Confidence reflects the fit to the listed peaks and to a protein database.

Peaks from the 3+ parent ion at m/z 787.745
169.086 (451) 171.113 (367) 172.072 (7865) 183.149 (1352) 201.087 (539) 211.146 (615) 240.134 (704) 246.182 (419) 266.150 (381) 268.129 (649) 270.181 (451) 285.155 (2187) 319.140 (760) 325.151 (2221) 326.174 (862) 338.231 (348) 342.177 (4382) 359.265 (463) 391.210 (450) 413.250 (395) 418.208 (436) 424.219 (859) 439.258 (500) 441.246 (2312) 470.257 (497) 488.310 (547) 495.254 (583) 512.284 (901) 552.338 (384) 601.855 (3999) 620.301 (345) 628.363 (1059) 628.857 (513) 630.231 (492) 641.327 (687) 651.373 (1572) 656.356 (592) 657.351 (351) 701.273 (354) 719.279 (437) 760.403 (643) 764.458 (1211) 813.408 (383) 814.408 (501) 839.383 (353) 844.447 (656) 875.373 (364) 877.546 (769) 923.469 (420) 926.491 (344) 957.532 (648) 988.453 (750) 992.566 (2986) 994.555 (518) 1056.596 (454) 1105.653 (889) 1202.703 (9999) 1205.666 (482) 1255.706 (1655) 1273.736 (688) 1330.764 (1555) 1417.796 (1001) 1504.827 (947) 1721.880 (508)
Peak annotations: y10 1202.703, b1 172.072, b3 342.177, y10²⁺ 601.855, y8 992.566, b4 441.246, b3-NH3 325.151, b2 285.155, y5 651.373, y12 1330.764, PI-CO internal 183.149, y6 764.458, y11-H2O²⁺ 628.363, y13 1417.796, y14 1504.827, b5 512.284, y9 1105.653, PID internal 326.174, b4-NH3 424.219, y7 877.546, y11 1273.736, b6 641.327, b2-NH3 268.129, PI internal 211.146, b5-NH3 495.254, y4 488.310, AE internal 201.087, y11-NH3²⁺ 628.857, PIDL internal 439.258, y3 359.265, LGV internal 270.181, y2 246.182, a4 413.250, PIDLL internal 552.338, LG internal 171.113, b8-H2O 839.383
Proposed peptide: [Carbamyl]-QLGVAESESSGAPIDLLYELVK, confident, 99%
Modifications: carbamylation on the N-terminus
Formula: C104H169N25O37
Intensity explained: 79%
Cleavages seen: 19 of 21
Species: Homo sapiens
Neutral mass: 2360.213 Da
Order taken from the database: S7-E8, V21-K22

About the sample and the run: Source organism: Homo sapiens. Sample details: strain: U2OS; treatment: hydroxyurea; time: 2 h; extract: His10-SUMO-2 conjugate purification (denaturing). Cleaved with trypsin. Fragmentation = HCD.